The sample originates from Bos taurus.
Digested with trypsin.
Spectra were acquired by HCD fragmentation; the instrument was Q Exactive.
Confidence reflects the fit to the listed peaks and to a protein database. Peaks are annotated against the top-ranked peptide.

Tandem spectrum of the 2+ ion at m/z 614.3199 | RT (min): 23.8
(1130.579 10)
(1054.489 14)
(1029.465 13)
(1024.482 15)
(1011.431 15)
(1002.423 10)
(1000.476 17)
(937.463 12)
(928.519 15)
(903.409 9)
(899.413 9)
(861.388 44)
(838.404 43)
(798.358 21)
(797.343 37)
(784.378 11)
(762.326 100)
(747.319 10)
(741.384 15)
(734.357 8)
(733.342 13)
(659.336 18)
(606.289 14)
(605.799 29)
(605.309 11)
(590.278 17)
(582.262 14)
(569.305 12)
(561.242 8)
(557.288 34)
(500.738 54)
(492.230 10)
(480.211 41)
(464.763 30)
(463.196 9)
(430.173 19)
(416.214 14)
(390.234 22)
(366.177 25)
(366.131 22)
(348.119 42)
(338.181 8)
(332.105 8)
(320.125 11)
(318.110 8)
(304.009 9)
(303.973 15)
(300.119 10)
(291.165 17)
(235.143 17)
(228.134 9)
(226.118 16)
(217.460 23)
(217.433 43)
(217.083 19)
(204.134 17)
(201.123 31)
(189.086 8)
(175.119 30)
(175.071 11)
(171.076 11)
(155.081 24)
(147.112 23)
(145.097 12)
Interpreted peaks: 147.112 y1 +K, 204.134 y2 +G, 291.165 y3 +S, 390.234 y4 +V, 659.336 y7 +PGD, 928.519 y9 +LR, 464.763 y9++, 1130.579 y11 +SD, 300.119 b3 +PSD, 569.305 b5 +LR, 838.404 b8 +PGD, 605.309 parent-H2O++
Match: PSDLRPGDVSGK
Est. probability: 0.99
Other possibilities: n/a
PTMs: none; Formula: C51H86N16O19; Theoretical neutral mass: 1226.6255 Da; Precursor mass error: -0.2 ppm; Share of listed intensity explained: 18%; Bond coverage: 7 of 11; Neutral mass: 1226.625 Da